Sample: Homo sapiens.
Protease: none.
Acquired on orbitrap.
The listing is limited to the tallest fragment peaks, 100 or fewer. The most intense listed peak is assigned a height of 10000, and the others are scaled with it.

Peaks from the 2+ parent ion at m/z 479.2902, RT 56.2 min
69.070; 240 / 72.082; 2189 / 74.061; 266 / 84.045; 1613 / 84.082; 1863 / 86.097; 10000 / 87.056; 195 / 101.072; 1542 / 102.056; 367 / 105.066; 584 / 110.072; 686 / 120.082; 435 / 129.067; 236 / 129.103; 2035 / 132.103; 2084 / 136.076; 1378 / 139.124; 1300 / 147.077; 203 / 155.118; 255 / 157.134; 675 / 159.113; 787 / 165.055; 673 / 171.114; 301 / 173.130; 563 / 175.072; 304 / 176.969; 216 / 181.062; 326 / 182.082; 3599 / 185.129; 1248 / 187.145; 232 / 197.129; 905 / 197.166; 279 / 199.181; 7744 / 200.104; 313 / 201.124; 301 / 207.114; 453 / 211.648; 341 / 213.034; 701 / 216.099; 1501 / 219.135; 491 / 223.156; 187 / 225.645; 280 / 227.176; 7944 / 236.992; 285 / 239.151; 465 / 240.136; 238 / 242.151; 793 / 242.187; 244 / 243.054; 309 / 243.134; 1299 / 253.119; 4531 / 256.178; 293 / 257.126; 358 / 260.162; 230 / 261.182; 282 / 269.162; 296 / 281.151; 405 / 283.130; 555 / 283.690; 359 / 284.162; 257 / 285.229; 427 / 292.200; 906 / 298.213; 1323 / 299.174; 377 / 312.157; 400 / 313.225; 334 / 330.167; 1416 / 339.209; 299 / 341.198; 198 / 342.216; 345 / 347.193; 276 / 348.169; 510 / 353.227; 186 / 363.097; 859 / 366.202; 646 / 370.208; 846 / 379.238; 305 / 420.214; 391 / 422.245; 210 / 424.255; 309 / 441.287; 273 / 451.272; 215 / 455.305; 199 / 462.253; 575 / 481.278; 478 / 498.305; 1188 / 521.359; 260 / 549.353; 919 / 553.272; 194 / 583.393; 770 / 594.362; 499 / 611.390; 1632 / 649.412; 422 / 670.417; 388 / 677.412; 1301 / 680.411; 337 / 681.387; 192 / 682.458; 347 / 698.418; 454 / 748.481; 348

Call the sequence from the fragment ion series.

The precursor appears at m/z 479.2902 with charge 2+; its neutral mass is 956.566 Da.

The y ladder begins at 19.018 (water plus a proton) and is read from the C-terminus:
y1 132.103: +113.085 = L/I
y2 260.162: +128.059 = Q
y3 347.193: +87.031 = S
From the final y ion to the whole peptide (MH+): 610.38 = an unassigned stretch

b series, N-terminal residue first, counted from a proton (1.007):
b2 242.187: +241.180 = possibly K + L/I
b3 313.225: +71.038 = A
b4 441.287: +128.062 = Q
b5 498.305: +57.018 = G
b6 611.390: +113.085 = L/I
b7 698.418: +87.028 = S
The last b ion falls 241.14 short of MH+ minus water, which corresponds to possibly L/I + Q

Reading, N- to C-terminus: <gap 241.180>AQGLSQL (unresolved stretches are given as masses). L stands for leucine or isoleucine, which have the same mass.

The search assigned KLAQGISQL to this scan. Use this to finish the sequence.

The gap of 241.180 is KL, calculated 241.179.
Calculated mass 956.565 Da; observed 956.566 Da.

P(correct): 99%
Identified fragments: 84.045 -> immonium Q-NH3, 84.082 -> immonium K-NH3, 86.097 -> immonium L/I, 101.072 -> immonium Q, 132.103 -> y1, 242.151 -> y2-H2O, 242.187 -> b2, 243.134 -> y2-NH3, 257.126 -> internal AQG, 260.162 -> y2, 285.229 -> a3, 299.174 -> internal QGI, 313.225 -> b3, 330.167 -> y3-NH3, 341.198 -> b7-NH3^2+, 347.193 -> y3, 370.208 -> internal LAQG, 424.255 -> b4-NH3, 441.287 -> b4, 481.278 -> b5-NH3, 498.305 -> b5, 583.393 -> a6, 594.362 -> b6-NH3, 611.390 -> b6, 680.411 -> b7-H2O, 698.418 -> b7